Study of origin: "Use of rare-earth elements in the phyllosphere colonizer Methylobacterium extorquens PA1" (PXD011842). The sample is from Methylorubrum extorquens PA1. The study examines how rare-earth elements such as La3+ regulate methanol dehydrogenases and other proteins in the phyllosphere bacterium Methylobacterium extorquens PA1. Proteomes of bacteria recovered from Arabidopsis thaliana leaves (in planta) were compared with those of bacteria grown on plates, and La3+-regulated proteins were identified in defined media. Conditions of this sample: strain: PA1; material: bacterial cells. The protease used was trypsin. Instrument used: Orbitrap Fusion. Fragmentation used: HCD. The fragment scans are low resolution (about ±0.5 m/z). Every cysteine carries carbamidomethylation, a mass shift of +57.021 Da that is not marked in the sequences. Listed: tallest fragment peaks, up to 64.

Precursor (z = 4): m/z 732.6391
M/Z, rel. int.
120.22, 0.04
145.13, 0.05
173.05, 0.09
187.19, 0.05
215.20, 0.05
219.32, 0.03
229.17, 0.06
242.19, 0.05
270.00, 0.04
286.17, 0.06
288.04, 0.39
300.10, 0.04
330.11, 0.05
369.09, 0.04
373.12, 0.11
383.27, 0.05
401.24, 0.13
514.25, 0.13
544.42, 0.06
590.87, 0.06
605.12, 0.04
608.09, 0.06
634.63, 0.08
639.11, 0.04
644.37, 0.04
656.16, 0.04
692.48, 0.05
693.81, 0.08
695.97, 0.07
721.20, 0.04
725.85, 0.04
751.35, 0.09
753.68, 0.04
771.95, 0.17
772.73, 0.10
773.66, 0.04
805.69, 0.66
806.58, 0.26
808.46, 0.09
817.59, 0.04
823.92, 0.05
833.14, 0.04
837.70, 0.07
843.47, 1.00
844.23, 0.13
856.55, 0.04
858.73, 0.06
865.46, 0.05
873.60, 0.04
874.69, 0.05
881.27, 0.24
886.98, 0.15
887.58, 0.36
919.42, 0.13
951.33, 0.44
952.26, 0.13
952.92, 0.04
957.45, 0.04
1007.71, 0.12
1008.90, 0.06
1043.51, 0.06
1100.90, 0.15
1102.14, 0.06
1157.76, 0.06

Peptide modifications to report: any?
No reportable modification.

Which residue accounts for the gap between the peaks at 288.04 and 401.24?
A gap of 113.20 fits leucine or isoleucine (L/I), residue mass 113.08.

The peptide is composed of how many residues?
Residues: 27.

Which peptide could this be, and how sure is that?
DGDIITLDAIKGTLDVALSDEELAQRR
ID confidence: almost certain, 99%
Other contenders: nothing close

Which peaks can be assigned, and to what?
b8 or y23+++ = 843.47, y22+++ = 805.69, y17++ = 951.33, b3 = 288.04, y24+++ = 881.27, y16++ = 886.98, y20++ = 1100.90, y25+++ = 919.42, b4 = 401.24, b5 = 514.25, y18++ = 1007.71, a4 = 373.12, b2 = 173.05, y13++ = 751.35, y12++ = 693.81, y15++ = 858.73, a2 = 145.13, y11++ = 644.37, b17++ = 856.55, b3-H2O = 270.00